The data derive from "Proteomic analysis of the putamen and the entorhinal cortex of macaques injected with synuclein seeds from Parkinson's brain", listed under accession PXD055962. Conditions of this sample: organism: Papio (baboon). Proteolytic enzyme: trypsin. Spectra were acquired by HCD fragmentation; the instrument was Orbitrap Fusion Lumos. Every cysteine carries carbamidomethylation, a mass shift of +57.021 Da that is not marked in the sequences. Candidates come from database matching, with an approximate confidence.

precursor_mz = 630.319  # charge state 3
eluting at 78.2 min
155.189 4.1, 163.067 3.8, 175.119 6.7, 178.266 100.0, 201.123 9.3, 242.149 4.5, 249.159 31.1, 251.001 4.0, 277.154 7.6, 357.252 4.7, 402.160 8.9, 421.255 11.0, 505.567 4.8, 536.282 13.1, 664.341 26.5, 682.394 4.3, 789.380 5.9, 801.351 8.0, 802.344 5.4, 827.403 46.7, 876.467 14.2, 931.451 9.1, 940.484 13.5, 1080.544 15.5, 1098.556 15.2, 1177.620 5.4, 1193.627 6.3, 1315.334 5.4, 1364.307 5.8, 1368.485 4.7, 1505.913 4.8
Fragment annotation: 175.119 y1 +R; 421.255 y3 +FV; 536.282 y4 +D; 664.341 y5 +Q; 827.403 y6 +Y; 940.484 y7 +L; 1098.556 y9 +GT; 277.154 b2 +YI; 1080.544 y9-H2O; 1193.627 y10-H2O; 931.451 b9-H2O; 249.159 a2; 242.149 int. QL; 402.160 int. TGDQ
Peptide candidates:
  YITGDQLGTLYQDFVR, 99%
Mods: none
Calculated mass: 1887.9367 Da
Cleavages seen: 8 of 15
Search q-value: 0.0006
Measured neutral mass: 1887.935 Da
Order not fixed by the main ion series: Y1-I2, T3-L7, G8-T9, F14-V15